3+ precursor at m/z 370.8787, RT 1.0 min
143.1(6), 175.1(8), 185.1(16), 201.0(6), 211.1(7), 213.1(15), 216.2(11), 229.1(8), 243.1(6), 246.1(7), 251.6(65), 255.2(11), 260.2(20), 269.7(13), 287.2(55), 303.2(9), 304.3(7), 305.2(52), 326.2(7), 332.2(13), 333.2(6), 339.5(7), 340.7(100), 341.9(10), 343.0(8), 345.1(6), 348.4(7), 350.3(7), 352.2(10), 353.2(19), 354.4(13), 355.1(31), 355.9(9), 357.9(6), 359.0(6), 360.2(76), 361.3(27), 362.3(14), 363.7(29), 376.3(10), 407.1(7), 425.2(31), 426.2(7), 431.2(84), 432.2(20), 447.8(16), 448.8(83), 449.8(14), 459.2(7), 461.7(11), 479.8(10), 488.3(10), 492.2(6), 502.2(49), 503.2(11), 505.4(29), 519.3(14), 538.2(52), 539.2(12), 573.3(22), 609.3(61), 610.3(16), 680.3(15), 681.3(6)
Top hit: [+26.0157]-LADVLAAANAR (prob. 65%)
Neutral mass: 1109.614 Da
Ion assignments: 175.1 -> y1 | 246.1 -> y2 | 360.2 -> y3 | 431.2 -> y4 | 216.2 -> y4²⁺ | 502.2 -> y5 | 251.6 -> y5²⁺ | 573.3 -> y6 | 287.2 -> y6²⁺ | 211.1 -> b2 | 326.2 -> b3 | 425.2 -> b4 | 538.2 -> b5 | 269.7 -> b5²⁺ | 609.3 -> b6 | 305.2 -> b6²⁺ | 680.3 -> b7 | 340.7 -> b7²⁺ | 376.3 -> b8²⁺ | 229.1 -> y2-NH3 | 407.1 -> b4-H2O | 361.3 -> y3 M+1 | 426.2 -> b4 M+1 | 432.2 -> y4 M+1 | 503.2 -> y5 M+1 | 539.2 -> b5 M+1 | 610.3 -> b6 M+1 | 681.3 -> b7 M+1

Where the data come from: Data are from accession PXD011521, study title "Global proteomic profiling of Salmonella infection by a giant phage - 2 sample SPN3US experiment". Cleaved with trypsin. MS/MS acquired on LTQ Orbitrap Velos. Fragment tolerance: 0.5 m/z.